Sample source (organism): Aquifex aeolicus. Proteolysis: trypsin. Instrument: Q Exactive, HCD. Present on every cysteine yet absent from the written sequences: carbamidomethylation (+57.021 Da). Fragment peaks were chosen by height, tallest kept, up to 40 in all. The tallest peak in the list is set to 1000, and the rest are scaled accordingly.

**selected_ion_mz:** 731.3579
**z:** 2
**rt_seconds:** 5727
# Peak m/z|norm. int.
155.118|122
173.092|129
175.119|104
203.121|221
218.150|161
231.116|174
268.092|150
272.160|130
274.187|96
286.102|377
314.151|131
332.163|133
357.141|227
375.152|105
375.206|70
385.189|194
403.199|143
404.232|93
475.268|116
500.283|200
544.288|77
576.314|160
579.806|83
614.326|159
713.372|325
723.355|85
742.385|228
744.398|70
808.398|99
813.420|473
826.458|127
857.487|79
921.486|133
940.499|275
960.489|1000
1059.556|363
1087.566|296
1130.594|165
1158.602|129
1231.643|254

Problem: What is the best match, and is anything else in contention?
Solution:
* DSTAFNIHTAWAK: 99%

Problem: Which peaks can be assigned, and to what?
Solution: y2 = 218.15, b3-H2O = 286.10, b4-H2O = 357.14, b4 = 375.15, y3 = 404.23, y4 = 475.27, y9++ = 544.29, y5 = 576.31, y10++ = 579.81, y6 = 713.37, y7 = 826.46, y8 = 940.50, y9 = 1087.57, y10 = 1158.60
Probable co-eluting peptide: VMTAVFAQNPEVR (2+), giving y1 = 175.12, b2 = 231.12, y2 = 274.19, b3 = 332.16, b4 = 403.20, y4 = 500.28, y5 = 614.33, y6 = 742.39, y7 = 813.42, y8 = 960.49, y9 = 1059.56, y10 = 1130.59, y11 = 1231.64